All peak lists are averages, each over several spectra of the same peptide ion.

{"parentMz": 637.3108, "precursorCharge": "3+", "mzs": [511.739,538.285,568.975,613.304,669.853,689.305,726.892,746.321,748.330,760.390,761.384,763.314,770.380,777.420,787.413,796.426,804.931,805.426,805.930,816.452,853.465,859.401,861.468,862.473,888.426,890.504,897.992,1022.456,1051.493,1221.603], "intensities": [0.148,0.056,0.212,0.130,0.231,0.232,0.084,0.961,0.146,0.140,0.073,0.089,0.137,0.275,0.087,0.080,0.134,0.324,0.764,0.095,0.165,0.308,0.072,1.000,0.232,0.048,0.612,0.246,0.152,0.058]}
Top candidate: ELELAGFQYLGGPTDGDK (90%)
Modified residues: none
Elemental formula: C85H128N20O30
Calculated mass: 1908.9105 Da
Backbone bonds with an ion: 6 of 17
Order taken from the database: E1-G6, G12-K18
Assignments: 511.739 is y10(2+) | 538.285 is b5-H2O | 613.304 is b6 | 689.305 is y7 | 746.321 is y8 | 760.390 is b7 | 761.384 is y15-NH3(2+) | 859.401 is y9 | 888.426 is b8 | 1022.456 is y10 | 1051.493 is b9 | 1221.603 is b11

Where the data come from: The analysed material came from Zea mays. Precursor fragmentation: CID.